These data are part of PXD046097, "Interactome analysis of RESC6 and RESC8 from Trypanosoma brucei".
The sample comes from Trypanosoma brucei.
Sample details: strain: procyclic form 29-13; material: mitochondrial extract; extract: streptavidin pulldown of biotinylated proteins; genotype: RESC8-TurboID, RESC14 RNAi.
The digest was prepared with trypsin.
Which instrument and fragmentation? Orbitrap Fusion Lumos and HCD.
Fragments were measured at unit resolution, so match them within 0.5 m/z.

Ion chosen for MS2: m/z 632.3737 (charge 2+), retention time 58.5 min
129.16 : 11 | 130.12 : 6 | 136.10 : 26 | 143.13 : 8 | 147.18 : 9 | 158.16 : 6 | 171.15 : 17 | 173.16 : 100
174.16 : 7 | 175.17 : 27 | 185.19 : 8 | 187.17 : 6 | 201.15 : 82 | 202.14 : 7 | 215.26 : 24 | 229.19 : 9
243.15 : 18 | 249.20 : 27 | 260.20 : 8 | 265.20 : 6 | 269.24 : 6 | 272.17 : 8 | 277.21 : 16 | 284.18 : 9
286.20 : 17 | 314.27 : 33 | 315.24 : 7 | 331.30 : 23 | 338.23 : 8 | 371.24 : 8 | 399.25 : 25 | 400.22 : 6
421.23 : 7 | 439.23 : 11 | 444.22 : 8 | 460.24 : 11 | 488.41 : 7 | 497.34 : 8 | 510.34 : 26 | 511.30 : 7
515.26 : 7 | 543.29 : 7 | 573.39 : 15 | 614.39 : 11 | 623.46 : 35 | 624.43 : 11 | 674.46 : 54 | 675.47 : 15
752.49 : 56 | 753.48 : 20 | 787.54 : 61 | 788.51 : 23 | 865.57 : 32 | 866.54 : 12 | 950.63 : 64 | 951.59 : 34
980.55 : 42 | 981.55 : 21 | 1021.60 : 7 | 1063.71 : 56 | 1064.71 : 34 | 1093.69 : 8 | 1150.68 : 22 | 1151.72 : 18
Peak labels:
136.10  immonium Y
158.16  y1-NH3
173.16  a2
175.17  y1
201.15  b2
286.20  a3
314.27  b3
331.30  y3
460.24  y4
573.39  y5
623.46  p-H2O 2+
674.46  y6
675.47  y6 13C
787.54  y7
788.51  y7 13C
950.63  y8
951.59  y8 13C
1063.71  y9
1064.71  y9 13C
Sequence: TVLYITLEGVR (confidence 0.99)
Monoisotopic mass: 1262.7234 Da
Intensity explained: 54%
Species: Trypanosoma brucei
Stretches of unproven order: T1-V2, G9-V10